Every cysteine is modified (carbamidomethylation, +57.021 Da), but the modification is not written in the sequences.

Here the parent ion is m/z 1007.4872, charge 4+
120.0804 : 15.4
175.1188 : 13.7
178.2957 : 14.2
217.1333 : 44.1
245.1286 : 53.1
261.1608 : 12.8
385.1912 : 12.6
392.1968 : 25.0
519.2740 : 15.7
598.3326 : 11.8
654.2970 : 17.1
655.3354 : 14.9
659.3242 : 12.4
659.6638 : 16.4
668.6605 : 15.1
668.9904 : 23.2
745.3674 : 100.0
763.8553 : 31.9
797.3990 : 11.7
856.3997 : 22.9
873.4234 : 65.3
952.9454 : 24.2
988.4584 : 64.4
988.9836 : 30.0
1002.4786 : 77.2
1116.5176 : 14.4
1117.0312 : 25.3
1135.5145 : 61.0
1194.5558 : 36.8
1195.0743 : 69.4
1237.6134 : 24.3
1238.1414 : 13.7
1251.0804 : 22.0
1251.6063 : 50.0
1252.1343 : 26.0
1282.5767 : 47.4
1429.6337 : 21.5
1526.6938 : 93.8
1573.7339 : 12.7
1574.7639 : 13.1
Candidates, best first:
#1 LFVTHGGMNSVMEAVHHGVPMVGIPFFFDQPENMVR 0.90
Molecular formula: C182H272N48O48S4
Calculated mass: 4025.9201 Da
Precursor mass error: -0.1 ppm
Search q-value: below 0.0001
Protein match: UDP-glucuronosyltransferase 3A2 (Ugt3a2, Q8JZZ0)
Residues: 365-400
Residues whose order the peaks leave open: L1-F2, V3-H5, G6-V15, H16-G18, P20-M21, V22-G23, P31-E32, N33-V35
Fragment matches: 120.0804 (immonium F); 175.1188 (y1); 217.1333 (int. PF-CO); 245.1286 (int. PF); 261.1608 (b2); 385.1912 (int. GVPM); 392.1968 (int. PFF); 519.2740 (y4); 598.3326 (b5); 668.6605 (b19+++); 668.9904 (b19+++ iso1); 745.3674 (y6); 763.8553 (y12++); 856.3997 (y7-NH3); 873.4234 (y7); 952.9454 (b18++); 988.4584 (y8); 1002.4786 (b19++); 1116.5176 (b21++); 1135.5145 (y9); 1194.5558 (b23++); 1282.5767 (y10); 1429.6337 (y11); 1526.6938 (y12); 1573.7339 (b15)

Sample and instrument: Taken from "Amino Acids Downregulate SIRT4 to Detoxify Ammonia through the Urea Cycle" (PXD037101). The material is from Mus musculus. Sample conditions: material: liver; extract: carbamyl-lysine peptide immunoenrichment. The digestion used trypsin. Instrument = Orbitrap Fusion Lumos; fragmentation = HCD.